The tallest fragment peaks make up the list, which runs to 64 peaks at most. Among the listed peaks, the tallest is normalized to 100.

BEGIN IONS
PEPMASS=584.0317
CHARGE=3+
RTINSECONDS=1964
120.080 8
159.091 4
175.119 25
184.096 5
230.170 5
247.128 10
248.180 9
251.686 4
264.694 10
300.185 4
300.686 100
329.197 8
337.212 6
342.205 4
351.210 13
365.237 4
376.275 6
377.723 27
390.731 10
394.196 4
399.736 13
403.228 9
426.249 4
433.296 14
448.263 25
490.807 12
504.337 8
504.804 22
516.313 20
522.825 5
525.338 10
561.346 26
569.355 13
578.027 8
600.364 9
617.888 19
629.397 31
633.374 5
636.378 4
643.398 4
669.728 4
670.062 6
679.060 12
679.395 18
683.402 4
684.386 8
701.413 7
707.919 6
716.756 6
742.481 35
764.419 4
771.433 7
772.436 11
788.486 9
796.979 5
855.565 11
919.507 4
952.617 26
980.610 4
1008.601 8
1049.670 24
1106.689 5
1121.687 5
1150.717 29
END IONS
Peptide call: [TMT6plex]-RVDTPPILLILDR (0.99)
Modifications: a TMT 6/10/11-plex tag on the N-terminus | Elemental formula: C77[13C]4H141N20[15N]O21 | Theoretical neutral mass: 1749.0715 Da | Precursor error: +1.0 ppm | From protein: Vacuolar protein sorting-associated protein 45 (CTHT_0023980, G0S539) | Protein positions: 221-233 | Protein's organism: Chaetomium thermophilum | Order not fixed by the main ion series: R1-V2, L11-D12
Interpreted peaks:
m/z 175.119: y1
m/z 230.170: whole tag
m/z 300.686: b3++
m/z 342.205: b4-H2O++
m/z 351.210: b4++
m/z 390.731: b5-H2O++
m/z 399.736: b5++
m/z 403.228: y3
m/z 448.263: b6++
m/z 504.804: b7++
m/z 516.313: y4
m/z 525.338: y9++
m/z 561.346: b8++
m/z 578.027: parent-H2O+++
m/z 600.364: b3
m/z 617.888: b9++
m/z 629.397: y5
m/z 633.374: y11++
m/z 683.402: b4-H2O
m/z 684.386: b4-NH3
m/z 701.413: b4
m/z 742.481: y6
m/z 788.486: b12++
m/z 855.565: y7
m/z 952.617: y8
m/z 980.610: a7
m/z 1008.601: b7
m/z 1049.670: y9
m/z 1121.687: b8
m/z 1150.717: y10

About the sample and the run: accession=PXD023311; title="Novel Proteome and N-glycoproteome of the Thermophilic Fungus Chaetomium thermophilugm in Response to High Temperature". Derived from Thermochaetoides thermophila. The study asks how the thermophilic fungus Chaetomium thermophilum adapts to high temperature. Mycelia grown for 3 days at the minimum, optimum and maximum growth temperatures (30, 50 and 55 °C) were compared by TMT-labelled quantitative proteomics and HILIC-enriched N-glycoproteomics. Conditions of this sample: strain: CGMCC 3.17990; material: mycelium; medium: CCM medium; time: 3 days growth; temperature: 30, 50 and 55 °C mixed in one TMT set; fraction: 4. Digestion was done with trypsin. Measured on Q Exactive Plus (HCD).